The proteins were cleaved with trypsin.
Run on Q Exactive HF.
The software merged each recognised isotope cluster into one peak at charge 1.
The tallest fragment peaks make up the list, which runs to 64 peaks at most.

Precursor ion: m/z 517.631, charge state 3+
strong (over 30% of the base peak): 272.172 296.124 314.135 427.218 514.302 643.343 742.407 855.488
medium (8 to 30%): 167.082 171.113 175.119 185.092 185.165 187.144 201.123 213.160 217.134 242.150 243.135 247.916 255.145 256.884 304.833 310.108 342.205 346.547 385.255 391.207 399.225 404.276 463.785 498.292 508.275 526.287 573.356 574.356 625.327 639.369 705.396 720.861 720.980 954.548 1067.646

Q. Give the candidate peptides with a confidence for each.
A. AVPSELVLVEEIPR
Conf.: 0.99
Next best: -

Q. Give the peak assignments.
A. 167.082 -> int. PS-H2O; 171.113 -> b2; 175.119 -> y1; 185.092 -> int. PS; 185.165 -> int. LV-CO; 213.160 -> int. LV; 243.135 -> int. EL; 255.145 -> y2-NH3; 272.172 -> y2; 296.124 -> int. PSE-H2O; 314.135 -> int. PSE; 342.205 -> int. ELV; 385.255 -> y3; 427.218 -> int. PSEL; 514.302 -> y4; 526.287 -> int. PSELV; 625.327 -> y5-H2O; 639.369 -> int. PSELVL; 643.343 -> y5; 742.407 -> y6; 855.488 -> y7; 954.548 -> y8; 1067.646 -> y9

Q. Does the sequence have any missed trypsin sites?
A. Zero missed sites.

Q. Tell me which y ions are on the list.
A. y1, y2, y3, y4, y5, y6, y7, y8 and y9.

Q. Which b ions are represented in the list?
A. b2.

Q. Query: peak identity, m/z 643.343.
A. m/z 643.343 is assigned as y5, that is, the last 5 residues (EEIPR), charge 1+.